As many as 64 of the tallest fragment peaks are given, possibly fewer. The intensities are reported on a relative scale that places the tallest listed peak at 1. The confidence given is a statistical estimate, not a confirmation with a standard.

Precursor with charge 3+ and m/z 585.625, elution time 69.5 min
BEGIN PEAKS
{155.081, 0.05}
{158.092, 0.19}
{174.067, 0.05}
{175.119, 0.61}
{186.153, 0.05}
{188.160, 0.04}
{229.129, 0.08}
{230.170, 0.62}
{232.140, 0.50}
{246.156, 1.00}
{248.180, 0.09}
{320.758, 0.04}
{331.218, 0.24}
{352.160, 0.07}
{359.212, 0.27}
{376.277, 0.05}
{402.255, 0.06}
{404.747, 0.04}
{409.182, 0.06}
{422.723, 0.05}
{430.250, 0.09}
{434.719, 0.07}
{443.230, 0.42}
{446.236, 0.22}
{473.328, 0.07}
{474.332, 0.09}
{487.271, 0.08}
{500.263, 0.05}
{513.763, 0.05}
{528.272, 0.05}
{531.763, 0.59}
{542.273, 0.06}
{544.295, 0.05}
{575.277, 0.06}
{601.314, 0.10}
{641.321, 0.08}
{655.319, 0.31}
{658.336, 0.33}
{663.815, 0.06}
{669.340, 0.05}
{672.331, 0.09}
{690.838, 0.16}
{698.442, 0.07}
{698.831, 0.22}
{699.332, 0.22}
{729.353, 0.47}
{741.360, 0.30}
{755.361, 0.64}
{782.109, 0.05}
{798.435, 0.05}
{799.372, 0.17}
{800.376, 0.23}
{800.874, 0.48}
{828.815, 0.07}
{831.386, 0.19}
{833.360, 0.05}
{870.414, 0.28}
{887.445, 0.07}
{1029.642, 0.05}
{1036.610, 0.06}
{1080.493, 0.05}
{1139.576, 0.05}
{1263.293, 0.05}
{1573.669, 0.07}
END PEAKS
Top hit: [TMT6plex]-EAGGGGPDRGPEAEAR [99%]
Mods: a TMT 6/10/11-plex tag on the N-terminus; Monoisotopic mass: 1753.8546 Da; Share of listed intensity explained: 63%; Backbone bonds with an ion: 14 of 15; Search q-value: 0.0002; Precursor neutral mass: 1753.853 Da; Residues the ladder does not order: P7-D8
Ions assigned: 155.08 is int. GP, 158.09 is y1-NH3, 175.12 is y1, 229.13 is y2-NH3, 230.17 is intact tag, 246.16 is y2, 331.22 is a1, 359.21 is b1, 402.26 is a2, 430.25 is b2, 434.72 is y8-NH3^2+, 443.23 is y8^2+, 446.24 is y4, 487.27 is b3, 513.76 is b9^2+, 542.27 is b10^2+, 544.30 is b4, 575.28 is y5, 601.31 is b5, 655.32 is b12^2+, 658.34 is b6, 672.33 is y6, 690.84 is b13^2+, 698.83 is y15^2+, 699.33 is y15^2+ isotope, 729.35 is y7, 755.36 is b14^2+, 870.41 is b8

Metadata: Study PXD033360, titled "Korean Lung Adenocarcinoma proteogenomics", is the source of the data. Sample origin: Homo sapiens. Experimental condition: material: lung tissue; clinical group: never-smoker lung adenocarcinoma without EGFR or ALK alteration; extract: tryptic peptides, high-pH reversed-phase fraction, global proteome; fraction: 19. For digestion, trypsin was used. Measured on Q Exactive (HCD).